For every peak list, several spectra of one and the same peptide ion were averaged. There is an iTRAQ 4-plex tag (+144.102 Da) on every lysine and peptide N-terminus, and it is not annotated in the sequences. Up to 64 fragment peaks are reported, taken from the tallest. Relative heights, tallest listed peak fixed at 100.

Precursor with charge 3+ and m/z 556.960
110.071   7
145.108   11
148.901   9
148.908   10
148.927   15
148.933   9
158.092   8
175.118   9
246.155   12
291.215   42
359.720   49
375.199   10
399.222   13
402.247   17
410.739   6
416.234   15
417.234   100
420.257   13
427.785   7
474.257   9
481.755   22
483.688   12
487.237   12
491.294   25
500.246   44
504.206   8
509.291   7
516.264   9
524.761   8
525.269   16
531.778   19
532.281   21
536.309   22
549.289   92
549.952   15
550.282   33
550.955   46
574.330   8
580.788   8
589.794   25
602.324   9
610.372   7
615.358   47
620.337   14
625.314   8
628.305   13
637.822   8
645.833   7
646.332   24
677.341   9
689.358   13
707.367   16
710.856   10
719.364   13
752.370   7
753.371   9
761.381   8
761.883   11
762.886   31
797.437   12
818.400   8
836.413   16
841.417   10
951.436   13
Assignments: 291.215 -> y1 | 420.257 -> y2 | 491.294 -> y3 | 620.337 -> y4 | 707.367 -> y5 | 836.413 -> y6 | 951.436 -> y7 | 719.364 -> y10^2 | 359.720 -> b4^2 | 417.234 -> b5^2 | 481.755 -> b6^2 | 525.269 -> b7^2 | 589.794 -> b8^2 | 625.314 -> b9^2 | 402.247 -> y2-18 | 602.324 -> y4-18 | 689.358 -> y5-18 | 818.400 -> y6-18 | 710.856 -> y10-17^2 | 516.264 -> b7-18^2 | 580.788 -> b8-18^2 | 550.955 -> precursor-18^3 | 145.108 -> whole tag
Peptide matches: {"SVKDDESEAEK": "almost certain, 99%"}
Mods: only the fixed ones; Monoisotopic mass: 1667.8579 Da; Bonds covered: 8 of 10; Order taken from the database: V2-D4

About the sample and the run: Sample species: Plasmodium falciparum. The spectra were recorded with HCD fragmentation.